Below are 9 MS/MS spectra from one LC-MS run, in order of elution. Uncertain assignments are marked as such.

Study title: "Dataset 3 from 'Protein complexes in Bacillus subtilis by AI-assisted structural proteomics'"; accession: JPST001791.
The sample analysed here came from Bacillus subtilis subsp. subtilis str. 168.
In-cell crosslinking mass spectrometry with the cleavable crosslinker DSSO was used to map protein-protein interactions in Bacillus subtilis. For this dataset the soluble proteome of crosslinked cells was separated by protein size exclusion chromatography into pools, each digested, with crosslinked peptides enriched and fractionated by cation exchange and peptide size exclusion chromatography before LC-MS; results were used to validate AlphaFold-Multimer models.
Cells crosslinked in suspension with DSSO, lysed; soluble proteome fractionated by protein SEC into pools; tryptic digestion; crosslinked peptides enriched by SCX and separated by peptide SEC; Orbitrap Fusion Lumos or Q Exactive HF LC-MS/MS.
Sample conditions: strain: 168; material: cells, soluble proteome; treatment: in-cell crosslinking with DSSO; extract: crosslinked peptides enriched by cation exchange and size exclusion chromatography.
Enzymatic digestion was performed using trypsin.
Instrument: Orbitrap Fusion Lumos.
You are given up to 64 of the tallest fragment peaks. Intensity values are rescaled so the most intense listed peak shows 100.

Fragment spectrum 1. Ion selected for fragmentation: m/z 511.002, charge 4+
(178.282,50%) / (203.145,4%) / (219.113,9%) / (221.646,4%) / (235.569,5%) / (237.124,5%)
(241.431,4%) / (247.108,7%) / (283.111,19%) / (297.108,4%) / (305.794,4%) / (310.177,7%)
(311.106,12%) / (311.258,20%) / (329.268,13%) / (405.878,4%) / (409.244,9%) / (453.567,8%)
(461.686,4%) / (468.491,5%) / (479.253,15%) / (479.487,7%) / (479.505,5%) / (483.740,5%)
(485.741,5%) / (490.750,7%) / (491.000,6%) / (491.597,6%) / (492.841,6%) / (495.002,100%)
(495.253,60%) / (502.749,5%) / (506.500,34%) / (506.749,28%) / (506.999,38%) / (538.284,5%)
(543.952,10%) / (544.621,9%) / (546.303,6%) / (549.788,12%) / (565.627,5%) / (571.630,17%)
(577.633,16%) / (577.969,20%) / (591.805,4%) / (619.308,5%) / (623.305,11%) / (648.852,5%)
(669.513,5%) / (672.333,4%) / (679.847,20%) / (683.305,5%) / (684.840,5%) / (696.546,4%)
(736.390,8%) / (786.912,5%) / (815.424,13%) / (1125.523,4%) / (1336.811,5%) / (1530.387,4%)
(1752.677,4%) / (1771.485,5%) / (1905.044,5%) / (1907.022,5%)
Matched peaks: 310.18 (y2 +YK) | 409.24 (y3 +V) | 546.30 (y4 +H) | 549.79 (y9(2+)) | 623.31 (y10(2+) +M(+15.99)) | 679.85 (y11(2+) +L) | 453.57 (y11(3+)) | 736.39 (y12(2+) +I) | 786.91 (y13(2+) +T) | 815.42 (y14(2+) +G) | 543.95 (y14(3+)) | 577.63 (y15(3+) +T) | 311.11 (b2 +M(+15.99)Y) | 683.31 (b6) | 247.11 (b2-64) | 619.31 (b6-64) | 283.11 (a2) | 495.00 (precursor-64(4+)) | 506.50 (precursor-18(4+)) | 506.75 (precursor-17(4+)) | 495.25 (precursor-64(4+)+i) | 507.00 (precursor-17(4+)+i) | 577.97 (y15(3+)+i)
Peptide: M(+15.99)YTGTILM(+15.99)HQTSVHVYK
Assignment confidence: 0.99
Formula: C90H141N23O27S2 | Bond coverage: 10 of 16 | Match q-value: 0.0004

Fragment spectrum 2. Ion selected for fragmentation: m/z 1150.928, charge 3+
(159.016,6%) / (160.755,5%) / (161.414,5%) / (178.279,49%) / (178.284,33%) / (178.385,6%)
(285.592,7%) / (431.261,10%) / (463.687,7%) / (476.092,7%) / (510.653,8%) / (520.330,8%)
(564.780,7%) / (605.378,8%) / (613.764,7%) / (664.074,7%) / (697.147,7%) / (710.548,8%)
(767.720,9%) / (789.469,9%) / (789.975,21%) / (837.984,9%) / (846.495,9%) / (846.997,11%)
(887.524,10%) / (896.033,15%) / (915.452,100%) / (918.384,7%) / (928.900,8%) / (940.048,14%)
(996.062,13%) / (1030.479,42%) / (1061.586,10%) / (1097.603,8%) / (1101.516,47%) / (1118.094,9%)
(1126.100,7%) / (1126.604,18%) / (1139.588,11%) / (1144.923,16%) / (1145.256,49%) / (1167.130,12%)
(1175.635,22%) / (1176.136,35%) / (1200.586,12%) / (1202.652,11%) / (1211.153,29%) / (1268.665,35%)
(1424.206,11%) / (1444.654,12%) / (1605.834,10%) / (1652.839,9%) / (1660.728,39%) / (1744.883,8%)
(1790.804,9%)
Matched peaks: 431.26 (y4) | 915.45 (y9) | 1030.48 (y10 +D) | 1101.52 (y11 +A) | 1200.59 (y12 +V) | 1444.65 (y14 +DE) | 1660.73 (y16 +SE) | 605.38 (b5) | 789.47 (b14(2+)) | 846.50 (b15(2+) +N) | 896.03 (b16(2+) +V) | 1061.59 (b19(2+) +SED) | 1126.10 (b20(2+) +E) | 1175.64 (b21(2+) +V) | 1211.15 (b22(2+) +A) | 1268.67 (b23(2+) +D) | 1652.84 (b31(2+)) | 837.98 (b15-17(2+)) | 887.52 (b16-17(2+)) | 1167.13 (b21-17(2+)) | 1144.92 (precursor-18(3+)) | 1145.26 (precursor-17(3+)) | 847.00 (b15(2+)+i) | 1126.60 (b20(2+)+i) | 1176.14 (b21(2+)+i)
Peptide: QLHLLTSKPILYVANVSEDEVADPSGNENVAK
Assignment confidence: 0.90
Formula: C151H244N40O52 | Bond coverage: 12 of 31 | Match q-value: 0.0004

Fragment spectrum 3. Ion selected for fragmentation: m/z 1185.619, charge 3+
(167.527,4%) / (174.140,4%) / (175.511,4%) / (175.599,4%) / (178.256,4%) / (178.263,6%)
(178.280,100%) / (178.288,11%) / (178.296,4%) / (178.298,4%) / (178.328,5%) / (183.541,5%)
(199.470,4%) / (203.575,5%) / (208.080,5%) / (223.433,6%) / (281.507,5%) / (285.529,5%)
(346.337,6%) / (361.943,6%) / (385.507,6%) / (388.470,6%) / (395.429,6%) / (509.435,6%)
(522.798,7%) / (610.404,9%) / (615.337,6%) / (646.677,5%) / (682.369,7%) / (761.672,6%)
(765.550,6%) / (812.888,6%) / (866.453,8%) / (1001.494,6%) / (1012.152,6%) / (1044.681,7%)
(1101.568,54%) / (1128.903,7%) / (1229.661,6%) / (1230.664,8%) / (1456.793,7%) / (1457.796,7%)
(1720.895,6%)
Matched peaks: 1101.57 (y11) | 1229.66 (y12 +K) | 615.34 (y12(2+)) | 1456.79 (y14 +VQ) | 610.40 (b6) | 682.37 (b13(2+)) | 1230.66 (y12+i) | 1457.80 (y14+i)
Peptide: AVVLARPDEQGNLEVC[+71.0371]AYVVQKPGSEFAPAGLR
Assignment confidence: 0.60
Not ruled out: something unlisted, 0.40

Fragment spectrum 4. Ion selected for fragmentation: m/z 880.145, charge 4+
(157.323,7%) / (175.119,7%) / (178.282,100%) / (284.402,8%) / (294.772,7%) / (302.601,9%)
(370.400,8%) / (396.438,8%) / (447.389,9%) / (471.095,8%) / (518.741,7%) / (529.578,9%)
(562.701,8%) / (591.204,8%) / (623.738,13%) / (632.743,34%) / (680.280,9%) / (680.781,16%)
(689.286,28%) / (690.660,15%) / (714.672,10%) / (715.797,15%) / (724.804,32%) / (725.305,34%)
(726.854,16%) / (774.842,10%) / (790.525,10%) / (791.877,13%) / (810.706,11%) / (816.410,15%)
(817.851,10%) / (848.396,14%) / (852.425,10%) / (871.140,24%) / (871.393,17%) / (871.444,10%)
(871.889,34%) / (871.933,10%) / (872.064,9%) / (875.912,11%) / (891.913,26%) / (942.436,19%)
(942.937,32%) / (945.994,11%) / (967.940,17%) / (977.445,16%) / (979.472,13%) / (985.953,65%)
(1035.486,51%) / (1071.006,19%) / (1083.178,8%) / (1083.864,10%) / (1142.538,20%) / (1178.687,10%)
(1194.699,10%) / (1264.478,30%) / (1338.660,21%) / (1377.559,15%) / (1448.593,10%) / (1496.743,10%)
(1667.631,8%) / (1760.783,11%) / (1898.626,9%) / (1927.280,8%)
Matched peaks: 175.12 (y1 +R) | 816.41 (y7) | 979.47 (y8 +Y) | 1142.54 (y9 +Y) | 1338.66 (y11 +PV) | 726.85 (y12(2+) +N) | 848.40 (y14(2+) +NE) | 891.91 (y15(2+) +S) | 942.44 (y16(2+) +T) | 985.95 (y17(2+) +S) | 1035.49 (y18(2+) +V) | 690.66 (y18(3+)) | 1071.01 (y19(2+) +A) | 1264.48 (b11) | 632.74 (b11(2+)) | 1377.56 (b12 +L) | 689.29 (b12(2+)) | 1448.59 (b13 +A) | 724.80 (b13(2+)) | 817.85 (b15(2+) +VS) | 977.45 (y17-17(2+)) | 623.74 (b11-18(2+)) | 680.28 (b12-18(2+)) | 715.80 (b13-18(2+)) | 725.31 (b13(2+)+i) | 942.94 (y16(2+)+i)
Peptide: SADTHM(+15.99)DFDLDLAVSTSNENPVYYAQYAHAR
Assignment confidence: 0.90
Formula: C152H221N41O54S | Bond coverage: 13 of 30 | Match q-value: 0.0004

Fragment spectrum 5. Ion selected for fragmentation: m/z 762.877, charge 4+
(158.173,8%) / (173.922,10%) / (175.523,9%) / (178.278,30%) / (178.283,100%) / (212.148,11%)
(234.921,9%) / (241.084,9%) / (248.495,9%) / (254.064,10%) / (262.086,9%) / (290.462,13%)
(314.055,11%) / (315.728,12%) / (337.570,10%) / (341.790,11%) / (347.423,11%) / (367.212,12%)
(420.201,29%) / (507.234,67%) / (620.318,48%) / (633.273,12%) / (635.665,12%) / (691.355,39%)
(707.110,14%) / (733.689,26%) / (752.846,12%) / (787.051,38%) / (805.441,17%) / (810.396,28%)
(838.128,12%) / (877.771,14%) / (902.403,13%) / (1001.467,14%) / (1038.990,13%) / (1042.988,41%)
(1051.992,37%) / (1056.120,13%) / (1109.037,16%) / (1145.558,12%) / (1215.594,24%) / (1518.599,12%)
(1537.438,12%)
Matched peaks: 420.20 (y3 +AC[+71.0371]R) | 507.23 (y4 +S) | 620.32 (y5 +I) | 691.36 (y6 +A) | 902.40 (b16(2+)) | 1001.47 (b18(2+) +VV) | 1051.99 (b19(2+) +T) | 810.40 (b23(3+)) | 241.08 (b2-18) | 1042.99 (b19-18(2+))
Peptide: EELNIPVM[+15.9949]HDDQHGTAVVTLAAAISAC[+71.0371]R
Assignment confidence: 0.90

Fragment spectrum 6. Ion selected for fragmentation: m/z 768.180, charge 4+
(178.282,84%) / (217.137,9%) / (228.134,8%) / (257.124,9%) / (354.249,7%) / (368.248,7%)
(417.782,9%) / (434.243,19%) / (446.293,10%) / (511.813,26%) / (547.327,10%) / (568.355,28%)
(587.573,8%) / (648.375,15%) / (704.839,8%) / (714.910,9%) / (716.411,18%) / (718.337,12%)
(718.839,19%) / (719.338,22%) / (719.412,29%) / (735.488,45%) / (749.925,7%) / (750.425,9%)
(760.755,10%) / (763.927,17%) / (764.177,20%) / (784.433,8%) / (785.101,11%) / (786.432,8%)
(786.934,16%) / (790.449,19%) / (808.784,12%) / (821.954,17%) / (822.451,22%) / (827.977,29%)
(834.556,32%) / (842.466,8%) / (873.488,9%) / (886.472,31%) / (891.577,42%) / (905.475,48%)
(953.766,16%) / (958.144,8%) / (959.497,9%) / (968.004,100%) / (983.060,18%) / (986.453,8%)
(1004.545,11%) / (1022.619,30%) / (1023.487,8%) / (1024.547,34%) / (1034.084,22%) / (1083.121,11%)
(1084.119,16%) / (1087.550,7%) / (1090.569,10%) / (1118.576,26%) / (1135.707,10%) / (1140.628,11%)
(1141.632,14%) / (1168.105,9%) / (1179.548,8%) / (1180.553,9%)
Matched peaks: 434.24 (y3 +C[+71.0371]LK) | 547.33 (y4 +L) | 648.38 (y5 +T) | 719.41 (y6 +A) | 790.45 (y7 +A) | 905.48 (y8 +D) | 1004.55 (y9 +V) | 786.43 (y14(2+)) | 821.95 (y15(2+) +A) | 886.47 (y16(2+) +E) | 968.00 (y17(2+) +Y) | 1024.55 (y18(2+) +I) | 1118.58 (y20(2+) +GM) | 1168.11 (y21(2+) +V) | 735.49 (b7) | 368.25 (b7(2+)) | 834.56 (b8 +V) | 417.78 (b8(2+)) | 891.58 (b9 +G) | 446.29 (b9(2+)) | 1022.62 (b10 +M) | 511.81 (b10(2+)) | 1135.71 (b11 +I) | 568.36 (b11(2+)) | 749.93 (b14(2+) +YEA) | 827.98 (b15(2+) +R) | 983.06 (b18(2+) +PNV) | 1083.12 (b20(2+) +TV) | 1140.63 (b21(2+) +D) | 760.76 (b21(3+)) | 784.43 (b22(3+) +A) | 959.50 (y17-17(2+)) | 763.93 (precursor-17(4+)) | 750.43 (b14(2+)+i) | 764.18 (precursor-17(4+)+i) | 822.45 (y15(2+)+i)
Peptide: IRVPLGVVGMIYEARPNVTVDAATLC[+71.0371]LK
Assignment confidence: 0.90

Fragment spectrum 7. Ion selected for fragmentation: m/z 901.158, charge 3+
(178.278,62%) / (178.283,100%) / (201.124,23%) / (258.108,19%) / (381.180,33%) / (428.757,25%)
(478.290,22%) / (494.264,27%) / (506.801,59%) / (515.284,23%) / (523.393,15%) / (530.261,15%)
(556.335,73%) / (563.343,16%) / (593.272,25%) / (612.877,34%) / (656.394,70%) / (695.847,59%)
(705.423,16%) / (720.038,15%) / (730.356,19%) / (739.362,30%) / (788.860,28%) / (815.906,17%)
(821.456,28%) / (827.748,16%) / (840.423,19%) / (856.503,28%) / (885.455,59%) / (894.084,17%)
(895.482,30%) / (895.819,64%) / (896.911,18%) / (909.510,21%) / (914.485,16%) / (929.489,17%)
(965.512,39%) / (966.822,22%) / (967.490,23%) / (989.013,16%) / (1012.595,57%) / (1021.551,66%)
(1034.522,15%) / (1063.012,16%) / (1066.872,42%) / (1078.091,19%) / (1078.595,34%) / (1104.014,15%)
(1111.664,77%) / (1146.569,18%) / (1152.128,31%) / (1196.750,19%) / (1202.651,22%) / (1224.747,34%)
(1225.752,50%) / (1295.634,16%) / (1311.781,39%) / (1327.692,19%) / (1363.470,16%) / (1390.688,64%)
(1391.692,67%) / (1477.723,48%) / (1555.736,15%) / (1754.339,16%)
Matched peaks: 381.18 (y3 +SM(+15.99)K) | 494.26 (y4 +L) | 885.46 (y7 +PFF) | 1146.57 (y9 +NF) | 1390.69 (y11 +PF) | 695.85 (y11(2+)) | 1477.72 (y12 +S) | 739.36 (y12(2+)) | 856.50 (b8) | 428.76 (b8(2+)) | 478.29 (b9(2+) +V) | 1012.60 (b10 +G) | 506.80 (b10(2+)) | 1111.66 (b11 +V) | 556.34 (b11(2+)) | 1224.75 (b12 +I) | 612.88 (b12(2+)) | 1311.78 (b13 +S) | 656.39 (b13(2+)) | 821.46 (y7-64) | 730.36 (y12-18(2+)) | 914.49 (y16-18(2+)) | 1196.75 (a12) | 895.48 (precursor-17(3+)) | 201.12 (internal-IS) | 895.82 (precursor-17(3+)+i) | 1225.75 (b12+i) | 1391.69 (y11+i)
Peptide: LYRVPAGVVGVISPFNFPFFLSM(+15.99)K
Assignment confidence: 0.90
Formula: C132H197N29O30S | Bond coverage: 10 of 23 | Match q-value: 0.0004

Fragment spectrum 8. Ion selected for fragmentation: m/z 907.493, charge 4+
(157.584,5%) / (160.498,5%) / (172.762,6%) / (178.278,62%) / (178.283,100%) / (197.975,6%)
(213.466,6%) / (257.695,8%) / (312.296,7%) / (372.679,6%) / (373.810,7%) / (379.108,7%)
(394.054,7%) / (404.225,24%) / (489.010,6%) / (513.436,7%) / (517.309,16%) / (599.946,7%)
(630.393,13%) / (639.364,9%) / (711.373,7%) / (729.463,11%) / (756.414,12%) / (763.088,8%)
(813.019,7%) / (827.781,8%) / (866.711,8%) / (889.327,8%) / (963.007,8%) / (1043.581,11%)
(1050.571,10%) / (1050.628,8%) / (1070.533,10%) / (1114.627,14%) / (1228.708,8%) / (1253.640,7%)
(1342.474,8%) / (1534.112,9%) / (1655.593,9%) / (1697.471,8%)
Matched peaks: 404.23 (y4) | 517.31 (y5 +I) | 630.39 (y6 +L) | 729.46 (y7 +V) | 1043.58 (y10 +DQA) | 1114.63 (y11 +A) | 1050.63 (b10) | 639.36 (b13-18(2+)) | 756.41 (b15-18(2+)) | 963.01 (b19-18(2+))
Peptide: KVNPIQSAVISTGSFIADNPFNVIADQAVLIGTAR
Assignment confidence: 0.60
Not ruled out: something unlisted, 0.40

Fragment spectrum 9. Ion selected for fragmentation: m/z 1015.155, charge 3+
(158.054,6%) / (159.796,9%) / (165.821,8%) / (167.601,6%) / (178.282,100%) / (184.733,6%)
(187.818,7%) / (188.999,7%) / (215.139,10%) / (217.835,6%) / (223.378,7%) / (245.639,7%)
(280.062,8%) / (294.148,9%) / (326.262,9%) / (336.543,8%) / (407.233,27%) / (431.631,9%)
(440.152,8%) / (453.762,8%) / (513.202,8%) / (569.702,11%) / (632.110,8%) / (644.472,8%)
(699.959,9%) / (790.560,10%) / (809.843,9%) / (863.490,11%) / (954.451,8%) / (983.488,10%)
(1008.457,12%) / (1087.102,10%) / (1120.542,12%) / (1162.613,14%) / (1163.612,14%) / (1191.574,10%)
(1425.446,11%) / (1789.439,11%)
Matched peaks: 294.15 (y2 +M[+15.9949]K) | 407.23 (y3 +I) | 863.49 (y7) | 1162.61 (y10 +ANN) | 1120.54 (b9) | 1191.57 (b10 +A) | 215.14 (a2) | 1163.61 (y10+i)
Peptide: EIYETLEEIADSC[+71.0371]QSVANNLETIIM[+15.9949]K
Assignment confidence: 0.60
Not ruled out: something unlisted, 0.40